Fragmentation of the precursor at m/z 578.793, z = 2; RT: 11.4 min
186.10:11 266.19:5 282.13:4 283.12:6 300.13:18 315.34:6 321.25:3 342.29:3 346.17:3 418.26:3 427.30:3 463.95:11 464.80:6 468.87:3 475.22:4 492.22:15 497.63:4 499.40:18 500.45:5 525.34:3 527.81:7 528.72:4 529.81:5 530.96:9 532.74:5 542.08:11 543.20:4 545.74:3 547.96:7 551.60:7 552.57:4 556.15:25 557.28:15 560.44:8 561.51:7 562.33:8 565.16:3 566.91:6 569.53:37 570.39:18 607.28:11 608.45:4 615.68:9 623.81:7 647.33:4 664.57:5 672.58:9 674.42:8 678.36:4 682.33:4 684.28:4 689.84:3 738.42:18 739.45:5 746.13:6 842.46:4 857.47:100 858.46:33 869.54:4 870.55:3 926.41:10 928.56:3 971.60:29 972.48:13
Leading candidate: K(cam)NPGEVC(cam)PAK (prob. 20%); (cam)-KNPGEVC(cam)PAK (prob. 15%)
The site of the modification is ambiguous.
Precursor neutral mass: 1155.571 Da
Fragment ions for the leading candidate:
b2-H2O+	282.13
b2-NH3+	283.12
b2+	300.13
y3+	315.34
y4+	475.22
precursor-H2O++	569.53
b6+	682.33
b7+	842.46
y8+	857.47
y8+ iso1	858.46
y9+	971.60
y9+ iso1	972.48

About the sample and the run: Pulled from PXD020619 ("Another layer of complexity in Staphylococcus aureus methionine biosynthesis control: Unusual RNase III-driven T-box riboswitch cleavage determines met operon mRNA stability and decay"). In terms of species, the sample is from Staphylococcus aureus subsp. aureus str. Newman. Digestion enzyme: trypsin. Fragmentation mode: CID. Low-resolution MS/MS; allow 0.5 m/z on fragment masses.